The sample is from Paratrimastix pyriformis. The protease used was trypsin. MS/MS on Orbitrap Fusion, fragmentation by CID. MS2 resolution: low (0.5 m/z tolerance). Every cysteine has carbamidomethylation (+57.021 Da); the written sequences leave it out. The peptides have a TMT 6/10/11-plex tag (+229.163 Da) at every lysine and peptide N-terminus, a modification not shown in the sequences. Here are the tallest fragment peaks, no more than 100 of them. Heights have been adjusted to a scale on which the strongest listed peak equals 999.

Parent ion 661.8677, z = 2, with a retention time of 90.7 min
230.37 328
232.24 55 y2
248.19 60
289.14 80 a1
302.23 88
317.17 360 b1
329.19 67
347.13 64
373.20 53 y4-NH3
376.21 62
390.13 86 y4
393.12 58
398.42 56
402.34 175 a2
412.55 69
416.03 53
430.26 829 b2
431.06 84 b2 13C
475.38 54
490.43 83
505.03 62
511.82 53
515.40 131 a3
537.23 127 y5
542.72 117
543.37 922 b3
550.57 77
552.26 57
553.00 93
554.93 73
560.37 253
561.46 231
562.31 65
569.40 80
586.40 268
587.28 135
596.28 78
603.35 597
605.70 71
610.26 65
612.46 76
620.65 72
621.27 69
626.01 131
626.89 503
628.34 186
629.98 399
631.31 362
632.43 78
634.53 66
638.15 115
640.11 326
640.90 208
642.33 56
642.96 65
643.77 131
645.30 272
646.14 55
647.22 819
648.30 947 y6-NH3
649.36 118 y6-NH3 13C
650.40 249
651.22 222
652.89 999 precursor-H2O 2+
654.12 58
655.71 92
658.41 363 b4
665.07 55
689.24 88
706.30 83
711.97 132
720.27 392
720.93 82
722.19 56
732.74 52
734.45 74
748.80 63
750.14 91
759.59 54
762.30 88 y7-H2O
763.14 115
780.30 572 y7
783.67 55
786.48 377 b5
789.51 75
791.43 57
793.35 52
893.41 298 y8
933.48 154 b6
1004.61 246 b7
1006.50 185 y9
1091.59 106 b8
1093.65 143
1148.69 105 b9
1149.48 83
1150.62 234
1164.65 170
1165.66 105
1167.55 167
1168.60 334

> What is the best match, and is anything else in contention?
SLLDQFASGR
Conf.: very high
Other possibilities: none found

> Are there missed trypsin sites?
No missed sites.